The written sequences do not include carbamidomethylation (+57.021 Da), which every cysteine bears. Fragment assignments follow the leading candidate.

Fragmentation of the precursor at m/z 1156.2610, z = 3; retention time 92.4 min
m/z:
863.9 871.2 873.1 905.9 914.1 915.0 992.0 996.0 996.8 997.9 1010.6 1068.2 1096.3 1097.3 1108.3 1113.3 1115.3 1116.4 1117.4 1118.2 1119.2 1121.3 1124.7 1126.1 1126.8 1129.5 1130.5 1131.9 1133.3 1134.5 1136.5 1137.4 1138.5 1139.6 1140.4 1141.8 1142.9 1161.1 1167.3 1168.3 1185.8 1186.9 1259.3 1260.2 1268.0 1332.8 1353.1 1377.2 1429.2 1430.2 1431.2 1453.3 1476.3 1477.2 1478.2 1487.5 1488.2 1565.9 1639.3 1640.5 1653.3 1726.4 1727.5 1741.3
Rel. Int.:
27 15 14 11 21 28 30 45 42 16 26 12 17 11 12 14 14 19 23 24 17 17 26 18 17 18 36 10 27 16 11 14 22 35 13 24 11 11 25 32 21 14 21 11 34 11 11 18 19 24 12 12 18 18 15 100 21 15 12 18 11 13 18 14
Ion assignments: y10 (1259.3), y15^2+ (863.9), y16^2+ (914.1), y17^2+ (996.0), y21^2+ (1185.8), y22^2+ (1268.0), y25^2+ (1453.3), b9 (1096.3), b10 (1167.3), b9 13C (1097.3), y10 13C (1260.2)
Possible peptides:
1) VLVSYIEEYAPIVYTPTVGLVCQNYSGLYR, probability 90%
Elemental formula: C161H244N36O47S
Intensity explained: 19%
Bonds covered: 8 of 29

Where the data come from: For digestion, trypsin was used. Fragmentation = CID. Fragments were measured at unit resolution, so match them within 0.5 m/z.